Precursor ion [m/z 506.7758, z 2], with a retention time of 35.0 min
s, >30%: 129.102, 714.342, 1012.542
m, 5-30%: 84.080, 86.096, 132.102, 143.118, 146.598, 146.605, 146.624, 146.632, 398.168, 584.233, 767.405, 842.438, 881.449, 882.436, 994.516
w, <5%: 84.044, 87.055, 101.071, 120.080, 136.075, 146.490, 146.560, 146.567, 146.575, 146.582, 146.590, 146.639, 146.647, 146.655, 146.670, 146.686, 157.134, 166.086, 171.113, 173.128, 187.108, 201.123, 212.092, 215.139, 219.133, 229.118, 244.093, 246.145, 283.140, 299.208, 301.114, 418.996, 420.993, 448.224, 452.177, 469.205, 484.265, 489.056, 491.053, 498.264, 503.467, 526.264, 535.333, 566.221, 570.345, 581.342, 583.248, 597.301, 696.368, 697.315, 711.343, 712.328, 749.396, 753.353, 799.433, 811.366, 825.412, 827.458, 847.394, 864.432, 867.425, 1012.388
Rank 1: GLKPGQDANL (0.99)
Mods: none
Formula: C43H73N13O15
Precursor error: +2.1 ppm
Bond coverage: 6 of 9
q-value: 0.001
Protein: Trafficking protein particle complex subunit 11 (TRAPPC11, Q7Z392)
Taxon: Homo sapiens
Measured neutral mass: 1011.537 Da
Fragment matches: 84.044 is immonium Q-NH3; 84.080 is immonium K-NH3; 86.096 is immonium L/I; 87.055 is immonium N; 101.071 is immonium Q; 132.102 is y1; 143.118 is a2; 171.113 is b2; 229.118 is y2-NH3; 246.145 is y2; 283.140 is int. PGQ; 299.208 is b3; 301.114 is int. GQD; 398.168 is int. PGQD; 469.205 is int. PGQDA; 498.264 is prec-NH3++; 581.342 is b6; 583.248 is int. PGQDAN; 696.368 is b7; 697.315 is y7-NH3; 714.342 is y7; 749.396 is b8-H2O; 767.405 is b8; 825.412 is y8-NH3; 842.438 is y8; 881.449 is b9; 1012.542 is prec

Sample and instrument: Taxon: Homo sapiens. Conditions of this sample: run type: fraction series; strain: SK-N-MC expressing HLA-A*02:01; material: cells; health: Ewing sarcoma; treatment: untreated; extract: HLA class I peptides (bb7.2 immunoprecipitation); fraction: 2. Enzyme: none (no digestion step). Instrument = Orbitrap Fusion.